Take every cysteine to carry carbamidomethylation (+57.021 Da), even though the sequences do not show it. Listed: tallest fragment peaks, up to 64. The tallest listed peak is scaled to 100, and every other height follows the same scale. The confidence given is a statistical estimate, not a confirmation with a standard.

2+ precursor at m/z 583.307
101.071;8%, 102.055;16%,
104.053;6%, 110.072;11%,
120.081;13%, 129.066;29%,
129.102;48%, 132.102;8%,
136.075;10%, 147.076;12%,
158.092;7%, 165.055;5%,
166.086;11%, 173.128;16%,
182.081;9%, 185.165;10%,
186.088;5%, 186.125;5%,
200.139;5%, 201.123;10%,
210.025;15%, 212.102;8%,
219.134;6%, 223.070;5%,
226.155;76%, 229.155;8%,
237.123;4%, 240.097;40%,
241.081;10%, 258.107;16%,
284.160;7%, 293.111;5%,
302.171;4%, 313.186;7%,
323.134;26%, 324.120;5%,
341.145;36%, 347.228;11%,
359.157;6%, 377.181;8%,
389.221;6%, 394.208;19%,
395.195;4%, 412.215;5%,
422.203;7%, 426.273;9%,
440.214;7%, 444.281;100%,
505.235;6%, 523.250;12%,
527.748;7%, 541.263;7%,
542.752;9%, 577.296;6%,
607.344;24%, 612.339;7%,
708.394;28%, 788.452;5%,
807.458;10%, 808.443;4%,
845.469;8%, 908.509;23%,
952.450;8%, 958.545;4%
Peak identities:
mz,ion
444.281,y4+
226.155,internal PK
240.097,b2-H2O+
341.145,b3-H2O+
708.394,y6+
607.344,y5+
908.509,y8+
258.107,b2+
102.055,a1+
347.228,y3+
201.123,y2-H2O+
136.075,imm(Y)
241.081,b2-NH3+
807.458,y7+
426.273,y4-H2O+
132.102,y1+
101.071,imm(Q)
541.263,b5-H2O+
313.186,internal PKS
440.214,b4-H2O+
284.160,internal TVT-H2O
219.134,y2+
389.221,internal YPK
359.157,b3+
302.171,internal TVT
Candidates:
- EQTVTYPKSL - 0.99
Mods: none
Formula: C52H84N12O18
Monoisotopic mass: 1164.6027 Da
Matched intensity: 56%
Species: Homo sapiens
Precursor neutral mass: 1164.599 Da
Order not shown by the fragments: E1-Q2

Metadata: Derived from Homo sapiens. Cleaved with chymotrypsin. Precursors were fragmented using HCD; instrument: Q Exactive Plus.